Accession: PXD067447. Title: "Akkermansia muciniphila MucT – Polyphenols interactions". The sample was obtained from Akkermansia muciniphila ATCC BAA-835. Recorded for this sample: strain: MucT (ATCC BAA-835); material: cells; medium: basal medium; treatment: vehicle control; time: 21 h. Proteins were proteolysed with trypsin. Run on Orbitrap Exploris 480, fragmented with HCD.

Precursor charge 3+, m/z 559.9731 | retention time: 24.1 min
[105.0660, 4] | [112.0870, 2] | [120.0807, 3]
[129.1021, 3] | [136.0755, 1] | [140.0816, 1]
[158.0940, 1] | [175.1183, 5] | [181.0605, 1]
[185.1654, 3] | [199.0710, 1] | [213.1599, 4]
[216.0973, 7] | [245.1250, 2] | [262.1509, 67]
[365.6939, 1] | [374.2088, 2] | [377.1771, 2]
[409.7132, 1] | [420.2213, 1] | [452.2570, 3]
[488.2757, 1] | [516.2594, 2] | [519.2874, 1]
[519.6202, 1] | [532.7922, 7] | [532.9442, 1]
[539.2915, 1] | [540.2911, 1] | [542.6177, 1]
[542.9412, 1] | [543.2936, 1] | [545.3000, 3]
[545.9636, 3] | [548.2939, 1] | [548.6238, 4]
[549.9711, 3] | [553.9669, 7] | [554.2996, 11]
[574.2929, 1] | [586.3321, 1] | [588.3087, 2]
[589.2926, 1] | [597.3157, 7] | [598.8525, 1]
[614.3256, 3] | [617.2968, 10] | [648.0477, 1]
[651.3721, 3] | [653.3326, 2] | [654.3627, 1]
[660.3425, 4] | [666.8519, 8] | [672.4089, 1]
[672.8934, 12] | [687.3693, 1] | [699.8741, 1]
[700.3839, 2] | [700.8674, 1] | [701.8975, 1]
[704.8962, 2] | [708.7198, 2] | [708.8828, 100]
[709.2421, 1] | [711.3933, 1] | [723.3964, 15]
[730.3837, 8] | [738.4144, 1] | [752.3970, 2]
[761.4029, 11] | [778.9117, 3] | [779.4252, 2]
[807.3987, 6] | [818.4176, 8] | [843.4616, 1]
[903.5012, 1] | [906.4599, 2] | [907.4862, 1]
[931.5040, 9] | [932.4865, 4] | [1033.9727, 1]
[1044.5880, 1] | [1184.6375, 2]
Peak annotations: 175.1183 (y1 +R), 262.1509 (y2 +S), 377.1771 (y3 +D), 374.2088 (y6(2+) +LTR), 532.7922 (y9(2+) +FGL), 597.3157 (y10(2+) +E), 488.2757 (y12(3+) +LR), 216.0973 (b2 +SQ), 614.3256 (b5 +LRE), 761.4029 (b6 +F), 818.4176 (b7 +G), 409.7132 (b7(2+)), 931.5040 (b8 +L), 1044.5880 (b9 +L), 651.3721 (b11(2+) +TR), 708.8828 (b12(2+) +D), 752.3970 (b13(2+) +S), 158.0940 (y1-17), 245.1250 (y2-17), 516.2594 (y4-17), 617.2968 (y5-17), 730.3837 (y6-17), 365.6939 (y6-17(2+)), 843.4616 (y7-17), 588.3087 (y10-18(2+)), 666.8519 (y11-17(2+)), 723.3964 (y12-17(2+)), 199.0710 (b2-17), 699.8741 (b12-18(2+)), 586.3321 (a5), 903.5012 (a8), 553.9669 (prec-18(3+)), 554.2996 (prec-17(3+)), 112.0870 (imm R-17), 120.0807 (imm F)
Candidate: SQLREFGLLTRDSR, 0.99
Modified residues: none | Chemical formula: C71H120N24O23 | Precursor mass error: +1.0 ppm | Explained intensity: 75% | Bonds covered: 10 of 13 | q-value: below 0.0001 | Protein: Small ribosomal subunit protein uS9 (rpsI, B2URH5) | Protein's organism: Akkermansia muciniphila | Residues the ladder does not order: S1-Q2, L3-R4, T10-R11